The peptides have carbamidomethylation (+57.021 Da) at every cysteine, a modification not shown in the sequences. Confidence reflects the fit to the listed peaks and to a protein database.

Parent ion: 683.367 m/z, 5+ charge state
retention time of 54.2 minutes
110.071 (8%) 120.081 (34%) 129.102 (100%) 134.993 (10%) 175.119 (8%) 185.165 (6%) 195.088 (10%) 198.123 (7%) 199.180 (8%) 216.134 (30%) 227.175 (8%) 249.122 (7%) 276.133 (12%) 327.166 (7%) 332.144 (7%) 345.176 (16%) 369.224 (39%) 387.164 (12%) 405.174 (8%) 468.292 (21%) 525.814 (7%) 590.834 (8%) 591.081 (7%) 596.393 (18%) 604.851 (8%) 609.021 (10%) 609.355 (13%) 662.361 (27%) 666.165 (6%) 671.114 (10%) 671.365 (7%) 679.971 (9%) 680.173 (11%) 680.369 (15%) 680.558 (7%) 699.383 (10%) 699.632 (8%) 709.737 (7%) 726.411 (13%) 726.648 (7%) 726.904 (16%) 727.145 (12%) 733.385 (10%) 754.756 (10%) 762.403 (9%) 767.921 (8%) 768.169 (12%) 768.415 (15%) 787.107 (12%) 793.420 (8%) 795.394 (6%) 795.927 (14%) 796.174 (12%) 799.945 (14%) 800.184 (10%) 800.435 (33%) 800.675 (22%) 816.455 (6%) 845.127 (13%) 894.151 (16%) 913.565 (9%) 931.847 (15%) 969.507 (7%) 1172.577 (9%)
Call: SKEFQLFSSPHGKDLLFKDSAHGFLKVPPR 99%
Calculated monoisotopic mass: 3411.8092 Da
Share of listed intensity explained: 53%
Protein match: Serotransferrin (TF, P02787)
Species: Homo sapiens
Precursor neutral mass: 3411.799 Da
Annotated peaks: immonium H at 110.07, immonium F at 120.08, y1 at 175.12, internal-HG at 195.09, b2-H2O at 198.12, internal-LL-CO at 199.18, b2 at 216.13, internal-LL at 227.18, internal-FQ at 276.13, b3-H2O at 327.17, b3 at 345.18, y3 at 369.22, internal-EFQ-H2O at 387.16, internal-EFQ at 405.17, y4 at 468.29, y9^2+ at 525.81, y5 at 596.39, y11^2+ at 604.85, y16^3+ at 609.02, y16^3+ isotope at 609.36, y12^2+ at 662.36, precursor-NH3^5+ at 679.97, precursor-NH3^5+ isotope at 680.17, precursor-NH3^5+ 2nd isotope at 680.37, y13^2+ at 726.41, b6 at 733.39, y20^3+ at 754.76, y21^3+ at 787.11, y14^2+ at 799.95, y23^3+ at 845.13, y24^3+ at 894.15, y8 at 913.57, y25^3+ at 931.85

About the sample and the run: In terms of species, the sample is from Homo sapiens. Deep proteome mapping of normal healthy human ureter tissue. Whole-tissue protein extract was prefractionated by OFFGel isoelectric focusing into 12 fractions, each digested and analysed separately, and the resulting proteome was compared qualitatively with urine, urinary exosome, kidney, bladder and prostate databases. Experimental condition: run type: fraction series; material: ureter tissue; clinical group: healthy; extract: whole tissue protein extract, OFFGel isoelectric focusing prefractionation, tryptic digest; method: Q Exactive, 120 min reversed-phase gradient, DDA; fraction: OFFGel fraction 7. The digestion used trypsin. The data were collected using HCD fragmentation.